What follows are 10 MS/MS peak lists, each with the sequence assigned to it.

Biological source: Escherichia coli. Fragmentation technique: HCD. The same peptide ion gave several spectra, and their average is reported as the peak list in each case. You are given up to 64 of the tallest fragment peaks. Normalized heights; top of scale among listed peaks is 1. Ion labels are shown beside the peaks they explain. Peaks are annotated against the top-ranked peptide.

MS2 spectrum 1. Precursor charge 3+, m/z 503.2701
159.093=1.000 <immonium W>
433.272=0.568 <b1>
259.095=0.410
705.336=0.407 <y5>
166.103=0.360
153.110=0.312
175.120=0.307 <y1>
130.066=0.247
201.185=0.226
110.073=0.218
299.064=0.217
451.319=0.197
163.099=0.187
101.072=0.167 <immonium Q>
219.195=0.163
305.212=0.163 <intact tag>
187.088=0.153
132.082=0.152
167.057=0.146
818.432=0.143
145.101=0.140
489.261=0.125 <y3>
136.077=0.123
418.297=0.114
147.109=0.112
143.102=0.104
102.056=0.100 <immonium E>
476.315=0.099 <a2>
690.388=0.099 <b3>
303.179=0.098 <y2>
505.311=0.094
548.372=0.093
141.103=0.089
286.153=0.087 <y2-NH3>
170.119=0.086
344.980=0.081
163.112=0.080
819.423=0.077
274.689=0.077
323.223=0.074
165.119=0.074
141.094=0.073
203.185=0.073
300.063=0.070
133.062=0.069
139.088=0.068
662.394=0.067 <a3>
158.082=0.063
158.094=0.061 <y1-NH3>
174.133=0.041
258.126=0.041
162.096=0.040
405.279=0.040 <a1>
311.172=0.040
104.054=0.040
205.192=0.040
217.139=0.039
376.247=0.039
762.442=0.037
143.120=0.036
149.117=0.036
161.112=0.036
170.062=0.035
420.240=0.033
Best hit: (+304.21)-QAWISEWQR
Confidence in the match: 0.99
Competing matches: none
PTMs: an iTRAQ 8-plex tag on the N-terminus; Intensity explained: 38%; Residues the ladder does not order: A2-W3, S5-E6

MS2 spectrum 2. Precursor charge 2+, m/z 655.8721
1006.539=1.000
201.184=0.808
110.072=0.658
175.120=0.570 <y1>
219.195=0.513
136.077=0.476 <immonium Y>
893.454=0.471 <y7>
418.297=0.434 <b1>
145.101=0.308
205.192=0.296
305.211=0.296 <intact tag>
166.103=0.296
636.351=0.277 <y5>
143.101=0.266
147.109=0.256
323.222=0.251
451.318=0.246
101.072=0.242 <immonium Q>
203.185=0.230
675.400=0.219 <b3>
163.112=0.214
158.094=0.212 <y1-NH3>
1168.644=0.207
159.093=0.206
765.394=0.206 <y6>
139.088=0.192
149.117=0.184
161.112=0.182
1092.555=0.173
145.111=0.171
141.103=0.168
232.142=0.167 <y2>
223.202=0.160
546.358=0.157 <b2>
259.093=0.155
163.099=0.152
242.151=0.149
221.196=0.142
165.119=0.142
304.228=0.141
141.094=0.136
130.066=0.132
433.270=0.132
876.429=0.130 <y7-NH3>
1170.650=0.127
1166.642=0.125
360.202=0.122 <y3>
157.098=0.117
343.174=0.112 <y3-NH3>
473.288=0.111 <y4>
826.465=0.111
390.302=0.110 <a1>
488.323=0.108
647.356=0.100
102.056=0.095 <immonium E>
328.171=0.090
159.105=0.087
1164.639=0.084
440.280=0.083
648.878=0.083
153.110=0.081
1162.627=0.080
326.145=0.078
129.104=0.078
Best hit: (+304.21)-LQEYLQGR
Confidence in the match: 0.99
Competing matches: none
PTMs: an iTRAQ 8-plex tag on the N-terminus; Intensity explained: 31%; Residues the ladder does not order: none

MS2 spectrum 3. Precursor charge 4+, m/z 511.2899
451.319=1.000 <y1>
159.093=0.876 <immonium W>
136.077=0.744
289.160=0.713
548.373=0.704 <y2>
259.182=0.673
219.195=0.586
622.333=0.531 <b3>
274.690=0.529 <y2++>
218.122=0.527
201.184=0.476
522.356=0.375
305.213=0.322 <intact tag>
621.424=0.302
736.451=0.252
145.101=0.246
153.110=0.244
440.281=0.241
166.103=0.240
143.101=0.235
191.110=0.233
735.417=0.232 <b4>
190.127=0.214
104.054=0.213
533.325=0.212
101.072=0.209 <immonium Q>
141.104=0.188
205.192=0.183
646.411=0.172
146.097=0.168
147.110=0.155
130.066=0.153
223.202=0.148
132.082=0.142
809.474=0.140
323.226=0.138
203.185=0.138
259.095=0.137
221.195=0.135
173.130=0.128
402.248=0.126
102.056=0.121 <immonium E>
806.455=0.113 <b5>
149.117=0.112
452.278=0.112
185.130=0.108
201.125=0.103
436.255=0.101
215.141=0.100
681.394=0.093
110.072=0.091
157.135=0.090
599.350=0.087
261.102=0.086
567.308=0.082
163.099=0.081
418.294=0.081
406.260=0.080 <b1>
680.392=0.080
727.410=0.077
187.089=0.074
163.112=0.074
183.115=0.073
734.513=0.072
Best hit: (+304.21)-TSELAQSLSSWPK(+304.21)
Confidence in the match: 0.99
Competing matches: none
PTMs: an iTRAQ 8-plex tag on the N-terminus and an iTRAQ 8-plex tag on K13; Intensity explained: 30%; Residues the ladder does not order: S2-E3, Q6-W11

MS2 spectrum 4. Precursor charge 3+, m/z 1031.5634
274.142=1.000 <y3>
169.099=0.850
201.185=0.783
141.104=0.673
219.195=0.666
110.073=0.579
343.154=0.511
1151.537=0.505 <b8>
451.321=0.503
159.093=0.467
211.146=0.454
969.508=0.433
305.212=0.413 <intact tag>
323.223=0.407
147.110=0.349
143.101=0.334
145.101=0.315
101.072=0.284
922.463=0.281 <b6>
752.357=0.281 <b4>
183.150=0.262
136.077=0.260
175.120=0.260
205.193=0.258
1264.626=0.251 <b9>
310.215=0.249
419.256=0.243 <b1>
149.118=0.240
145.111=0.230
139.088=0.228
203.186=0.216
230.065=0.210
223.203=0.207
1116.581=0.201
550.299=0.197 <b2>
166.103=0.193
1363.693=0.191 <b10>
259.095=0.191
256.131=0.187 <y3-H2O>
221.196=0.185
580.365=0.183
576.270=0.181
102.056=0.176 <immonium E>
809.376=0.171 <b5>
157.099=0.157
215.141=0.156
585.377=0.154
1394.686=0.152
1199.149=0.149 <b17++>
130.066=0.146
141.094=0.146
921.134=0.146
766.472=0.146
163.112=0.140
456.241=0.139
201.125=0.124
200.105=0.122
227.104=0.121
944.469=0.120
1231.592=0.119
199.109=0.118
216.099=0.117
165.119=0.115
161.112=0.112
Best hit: (+304.21)-NMSDGINDLVTELSGNK(+304.21)PLVIPAS
Confidence in the match: 0.90
Competing matches: none
PTMs: an iTRAQ 8-plex tag on the N-terminus and an iTRAQ 8-plex tag on K17; Intensity explained: 23%; Residues the ladder does not order: S3-D4, N7-D8, T11-K17, P18-I21, P22-S24

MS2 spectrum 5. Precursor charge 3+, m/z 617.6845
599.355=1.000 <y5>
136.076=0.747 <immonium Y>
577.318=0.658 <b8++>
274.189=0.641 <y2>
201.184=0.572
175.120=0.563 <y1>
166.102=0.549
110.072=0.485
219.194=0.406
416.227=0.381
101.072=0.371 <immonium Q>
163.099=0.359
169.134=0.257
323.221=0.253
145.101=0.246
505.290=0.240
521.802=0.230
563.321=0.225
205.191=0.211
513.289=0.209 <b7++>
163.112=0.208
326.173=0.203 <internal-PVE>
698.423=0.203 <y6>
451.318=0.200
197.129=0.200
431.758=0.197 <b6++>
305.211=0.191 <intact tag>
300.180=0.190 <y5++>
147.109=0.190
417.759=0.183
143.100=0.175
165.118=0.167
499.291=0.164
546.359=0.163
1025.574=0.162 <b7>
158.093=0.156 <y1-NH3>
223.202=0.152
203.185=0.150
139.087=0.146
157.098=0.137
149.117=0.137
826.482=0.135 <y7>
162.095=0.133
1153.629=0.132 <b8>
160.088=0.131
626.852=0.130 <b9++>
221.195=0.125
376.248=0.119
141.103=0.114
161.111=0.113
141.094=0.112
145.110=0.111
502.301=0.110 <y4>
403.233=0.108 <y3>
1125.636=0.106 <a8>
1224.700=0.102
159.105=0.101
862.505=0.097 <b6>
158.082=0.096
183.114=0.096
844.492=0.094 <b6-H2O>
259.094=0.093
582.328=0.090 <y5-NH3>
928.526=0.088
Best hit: (+304.21)-RVGGSTYQVPVEVR
Confidence in the match: 0.99
Competing matches: none
PTMs: an iTRAQ 8-plex tag on the N-terminus; Intensity explained: 44%; Residues the ladder does not order: R1-T6

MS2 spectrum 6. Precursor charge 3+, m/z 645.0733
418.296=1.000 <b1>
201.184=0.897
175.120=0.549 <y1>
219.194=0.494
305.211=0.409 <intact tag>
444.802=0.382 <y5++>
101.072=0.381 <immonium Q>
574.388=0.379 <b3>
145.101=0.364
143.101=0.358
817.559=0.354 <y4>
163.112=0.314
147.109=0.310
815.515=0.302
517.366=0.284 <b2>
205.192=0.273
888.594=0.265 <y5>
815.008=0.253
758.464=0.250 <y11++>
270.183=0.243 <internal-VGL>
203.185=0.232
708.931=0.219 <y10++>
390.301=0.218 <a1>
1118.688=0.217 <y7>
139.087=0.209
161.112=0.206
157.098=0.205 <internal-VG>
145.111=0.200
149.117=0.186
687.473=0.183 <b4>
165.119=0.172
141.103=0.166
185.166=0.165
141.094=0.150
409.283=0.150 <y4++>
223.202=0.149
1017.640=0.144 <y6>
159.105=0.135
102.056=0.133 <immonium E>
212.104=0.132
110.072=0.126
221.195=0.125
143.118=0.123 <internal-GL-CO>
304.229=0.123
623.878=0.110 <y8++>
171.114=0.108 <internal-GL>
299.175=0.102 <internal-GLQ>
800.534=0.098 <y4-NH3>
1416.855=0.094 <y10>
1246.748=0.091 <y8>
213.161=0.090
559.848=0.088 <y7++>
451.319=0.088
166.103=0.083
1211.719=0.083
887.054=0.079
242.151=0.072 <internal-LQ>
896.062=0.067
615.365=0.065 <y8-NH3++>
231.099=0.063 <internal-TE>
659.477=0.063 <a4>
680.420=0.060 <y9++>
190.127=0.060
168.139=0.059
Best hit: (+304.21)-IVGLQTEAPLK(+304.21)R
Confidence in the match: 0.99
Competing matches: none
PTMs: an iTRAQ 8-plex tag on the N-terminus and an iTRAQ 8-plex tag on K11; Intensity explained: 52%; Residues the ladder does not order: P9-K11

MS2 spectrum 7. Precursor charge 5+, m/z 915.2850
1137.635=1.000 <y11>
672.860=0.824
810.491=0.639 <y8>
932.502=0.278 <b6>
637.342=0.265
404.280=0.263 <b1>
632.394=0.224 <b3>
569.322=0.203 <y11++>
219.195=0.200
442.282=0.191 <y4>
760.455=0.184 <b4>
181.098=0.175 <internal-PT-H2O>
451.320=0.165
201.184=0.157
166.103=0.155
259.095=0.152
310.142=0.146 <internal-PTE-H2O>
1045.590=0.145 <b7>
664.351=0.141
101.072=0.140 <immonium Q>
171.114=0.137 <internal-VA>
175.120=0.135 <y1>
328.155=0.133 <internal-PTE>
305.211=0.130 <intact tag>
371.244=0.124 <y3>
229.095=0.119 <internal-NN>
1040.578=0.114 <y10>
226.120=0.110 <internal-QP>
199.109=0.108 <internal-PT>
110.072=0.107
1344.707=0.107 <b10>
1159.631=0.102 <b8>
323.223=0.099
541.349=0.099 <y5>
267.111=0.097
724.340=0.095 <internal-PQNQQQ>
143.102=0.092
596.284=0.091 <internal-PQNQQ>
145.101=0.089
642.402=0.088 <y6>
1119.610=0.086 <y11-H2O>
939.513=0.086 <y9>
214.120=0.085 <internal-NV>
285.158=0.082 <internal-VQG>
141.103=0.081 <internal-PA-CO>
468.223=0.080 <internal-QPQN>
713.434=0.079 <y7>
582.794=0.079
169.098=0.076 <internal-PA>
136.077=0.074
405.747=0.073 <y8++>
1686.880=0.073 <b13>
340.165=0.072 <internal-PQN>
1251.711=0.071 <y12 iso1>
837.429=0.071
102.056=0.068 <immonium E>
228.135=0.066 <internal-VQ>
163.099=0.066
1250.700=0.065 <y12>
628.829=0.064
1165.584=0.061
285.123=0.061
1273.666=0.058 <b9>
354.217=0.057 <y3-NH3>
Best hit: (+304.21)-VEVQGDLNNALTQPQNQQQLNNVAVNSTLPTEPATVAPVR
Confidence in the match: 0.99
Competing matches: none
PTMs: an iTRAQ 8-plex tag on the N-terminus; Intensity explained: 68%; Residues the ladder does not order: E2-V3, G5-D6, L11-Q13, P14-T28, P38-V39

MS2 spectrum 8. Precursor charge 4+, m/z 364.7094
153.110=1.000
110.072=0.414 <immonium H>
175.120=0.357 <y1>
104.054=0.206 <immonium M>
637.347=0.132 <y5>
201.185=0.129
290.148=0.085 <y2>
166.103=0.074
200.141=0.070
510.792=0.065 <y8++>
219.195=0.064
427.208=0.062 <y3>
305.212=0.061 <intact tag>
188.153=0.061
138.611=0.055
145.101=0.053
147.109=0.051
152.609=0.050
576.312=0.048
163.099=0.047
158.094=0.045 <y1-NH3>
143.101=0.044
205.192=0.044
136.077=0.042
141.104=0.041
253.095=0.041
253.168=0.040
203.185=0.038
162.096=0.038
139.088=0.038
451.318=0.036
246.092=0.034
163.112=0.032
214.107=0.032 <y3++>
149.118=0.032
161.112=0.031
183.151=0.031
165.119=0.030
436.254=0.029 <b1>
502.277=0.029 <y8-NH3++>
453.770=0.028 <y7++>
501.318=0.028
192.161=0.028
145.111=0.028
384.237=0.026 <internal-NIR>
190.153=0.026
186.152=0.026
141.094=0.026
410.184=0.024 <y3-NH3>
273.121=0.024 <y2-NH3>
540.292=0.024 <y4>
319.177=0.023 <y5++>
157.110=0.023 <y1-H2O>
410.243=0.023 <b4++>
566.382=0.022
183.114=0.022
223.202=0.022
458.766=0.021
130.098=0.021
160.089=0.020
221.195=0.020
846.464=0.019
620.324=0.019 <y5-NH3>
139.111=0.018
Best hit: (+304.21)-MNIRPLHDR
Confidence in the match: 0.99
Competing matches: none
PTMs: an iTRAQ 8-plex tag on the N-terminus; Intensity explained: 40%; Residues the ladder does not order: I3-R4

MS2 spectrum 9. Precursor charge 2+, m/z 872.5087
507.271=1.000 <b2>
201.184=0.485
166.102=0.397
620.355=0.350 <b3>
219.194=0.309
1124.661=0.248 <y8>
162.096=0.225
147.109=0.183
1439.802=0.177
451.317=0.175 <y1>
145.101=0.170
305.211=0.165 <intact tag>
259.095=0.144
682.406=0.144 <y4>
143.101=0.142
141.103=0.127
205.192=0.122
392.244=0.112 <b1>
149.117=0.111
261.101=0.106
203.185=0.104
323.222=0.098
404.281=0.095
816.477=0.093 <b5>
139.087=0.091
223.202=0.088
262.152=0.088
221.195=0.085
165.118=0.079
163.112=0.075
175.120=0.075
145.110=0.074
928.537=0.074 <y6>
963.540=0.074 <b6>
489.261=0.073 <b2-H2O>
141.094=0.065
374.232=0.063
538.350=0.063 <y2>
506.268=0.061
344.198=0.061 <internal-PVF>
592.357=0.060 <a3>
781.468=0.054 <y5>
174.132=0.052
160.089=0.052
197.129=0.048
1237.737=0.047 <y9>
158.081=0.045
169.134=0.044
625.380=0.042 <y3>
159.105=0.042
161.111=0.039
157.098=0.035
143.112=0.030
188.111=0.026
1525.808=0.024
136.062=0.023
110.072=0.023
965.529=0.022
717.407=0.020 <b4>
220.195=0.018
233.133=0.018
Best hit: (+304.21)-SDIPVFVGSSK(+304.21)
Confidence in the match: 0.99
Competing matches: none
PTMs: an iTRAQ 8-plex tag on the N-terminus and an iTRAQ 8-plex tag on K11; Intensity explained: 39%; Residues the ladder does not order: none

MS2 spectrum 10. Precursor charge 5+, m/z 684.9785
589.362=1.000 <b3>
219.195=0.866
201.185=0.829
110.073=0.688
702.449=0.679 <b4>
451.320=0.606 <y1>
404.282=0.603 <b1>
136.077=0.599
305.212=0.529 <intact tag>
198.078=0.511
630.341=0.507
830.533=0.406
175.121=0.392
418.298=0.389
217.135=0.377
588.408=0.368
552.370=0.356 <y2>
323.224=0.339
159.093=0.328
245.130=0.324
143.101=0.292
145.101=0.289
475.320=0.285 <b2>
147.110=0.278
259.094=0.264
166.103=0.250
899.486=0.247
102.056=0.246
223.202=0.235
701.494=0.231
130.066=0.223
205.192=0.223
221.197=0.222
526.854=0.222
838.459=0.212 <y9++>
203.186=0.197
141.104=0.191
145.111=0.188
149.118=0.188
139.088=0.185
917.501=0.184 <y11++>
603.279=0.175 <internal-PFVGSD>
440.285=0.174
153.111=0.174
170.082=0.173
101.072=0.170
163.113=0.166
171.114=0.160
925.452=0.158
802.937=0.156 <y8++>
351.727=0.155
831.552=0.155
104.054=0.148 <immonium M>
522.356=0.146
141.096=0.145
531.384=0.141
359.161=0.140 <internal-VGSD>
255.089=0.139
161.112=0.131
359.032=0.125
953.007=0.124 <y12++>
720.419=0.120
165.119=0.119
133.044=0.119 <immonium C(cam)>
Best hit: (+304.21)-VANLPFVGSDVLASAAC(+57.02)MDK(+304.21)DVTK(+304.21)
Confidence in the match: 0.90
Competing matches: none
PTMs: an iTRAQ 8-plex tag on the N-terminus, carbamidomethylation on C17, an iTRAQ 8-plex tag on K20 and an iTRAQ 8-plex tag on K24; Intensity explained: 28%; Residues the ladder does not order: P5-L12, S14-A15, C17-V22